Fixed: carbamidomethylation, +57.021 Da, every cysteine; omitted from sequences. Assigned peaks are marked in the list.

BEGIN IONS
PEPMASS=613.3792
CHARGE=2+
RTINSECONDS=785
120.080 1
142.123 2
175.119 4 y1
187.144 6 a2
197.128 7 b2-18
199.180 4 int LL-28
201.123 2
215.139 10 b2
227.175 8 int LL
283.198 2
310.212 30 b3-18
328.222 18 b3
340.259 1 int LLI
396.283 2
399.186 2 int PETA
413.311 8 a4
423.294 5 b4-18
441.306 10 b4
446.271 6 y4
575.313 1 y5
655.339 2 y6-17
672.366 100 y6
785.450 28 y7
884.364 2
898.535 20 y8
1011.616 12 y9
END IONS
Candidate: LTLLIPETAVR
Estimated confidence: firm
Lower-ranked matches: nothing close
Mods: none
Formula: C56H100N14O16
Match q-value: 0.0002

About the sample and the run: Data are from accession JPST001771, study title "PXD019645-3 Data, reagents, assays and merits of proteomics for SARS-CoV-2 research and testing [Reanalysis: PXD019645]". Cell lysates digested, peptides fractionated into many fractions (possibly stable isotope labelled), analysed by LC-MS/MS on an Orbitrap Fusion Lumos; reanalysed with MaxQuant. Conditions of this sample: material: cells. Digestion was done with trypsin. The experiment used Orbitrap Fusion Lumos as its mass spectrometer.